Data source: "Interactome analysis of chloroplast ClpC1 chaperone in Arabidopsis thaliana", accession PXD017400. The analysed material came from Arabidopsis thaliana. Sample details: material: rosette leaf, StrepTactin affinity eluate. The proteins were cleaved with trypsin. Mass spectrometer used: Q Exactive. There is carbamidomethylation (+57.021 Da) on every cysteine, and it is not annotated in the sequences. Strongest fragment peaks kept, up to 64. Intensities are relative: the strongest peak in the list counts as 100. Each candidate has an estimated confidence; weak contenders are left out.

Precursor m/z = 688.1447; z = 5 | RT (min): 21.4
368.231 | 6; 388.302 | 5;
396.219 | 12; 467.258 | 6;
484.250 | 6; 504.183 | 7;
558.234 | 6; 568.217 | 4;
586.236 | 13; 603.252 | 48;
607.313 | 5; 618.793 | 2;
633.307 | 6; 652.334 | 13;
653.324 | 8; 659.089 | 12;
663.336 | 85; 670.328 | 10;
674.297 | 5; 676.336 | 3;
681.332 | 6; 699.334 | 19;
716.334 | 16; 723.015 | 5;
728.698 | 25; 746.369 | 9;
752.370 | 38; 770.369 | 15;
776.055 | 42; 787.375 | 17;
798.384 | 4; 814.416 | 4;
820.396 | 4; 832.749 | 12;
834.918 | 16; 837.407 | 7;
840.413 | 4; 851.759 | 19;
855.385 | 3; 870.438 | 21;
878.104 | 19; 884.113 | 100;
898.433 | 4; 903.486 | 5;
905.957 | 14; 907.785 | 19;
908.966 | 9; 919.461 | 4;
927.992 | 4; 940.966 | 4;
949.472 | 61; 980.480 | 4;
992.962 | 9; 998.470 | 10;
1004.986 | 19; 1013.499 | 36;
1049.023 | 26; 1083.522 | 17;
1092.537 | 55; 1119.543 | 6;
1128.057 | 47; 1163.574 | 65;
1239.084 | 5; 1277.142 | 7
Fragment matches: [(903.486, "y7"), (652.334, "y11++"), (834.918, "y14++ +NHN"), (870.438, "y15++ +A"), (905.957, "y16++ +A"), (949.472, "y17++ +S"), (633.307, "y17+++"), (1013.499, "y18++ +Q"), (1049.023, "y19++ +A"), (1092.537, "y20++ +S"), (728.698, "y20+++"), (1128.057, "y21++ +A"), (752.370, "y21+++"), (1163.574, "y22++ +A"), (776.055, "y22+++"), (832.749, "y24+++ +GI"), (1277.142, "y25++ +G"), (851.759, "y25+++"), (884.113, "y26+++ +P"), (907.785, "y27+++ +A"), (504.183, "b5"), (603.252, "b6 +V"), (716.334, "b7 +I"), (787.375, "b8 +A"), (998.470, "b11 +PGG"), (940.966, "y17-NH3++"), (1004.986, "y18-NH3++"), (1083.522, "y20-H2O++"), (1119.543, "y21-NH3++"), (586.236, "b6-NH3"), (980.480, "b11-H2O"), (467.258, "internal PGGIAA")]
Best match: ACGTNVIAPGGIAASAQSAANHNATIDRDEDKIK
Conf.: secure
Competing matches: none in contention
PTMs: only the fixed ones; Molecular formula: C141H234N46O52S; Share of listed intensity explained: 72%; Bonds covered: 18 of 33; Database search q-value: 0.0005; Neutral mass: 3435.687 Da; Order not fixed by the main ion series: A1-N5, N21-N23, A24-D27, R28-K34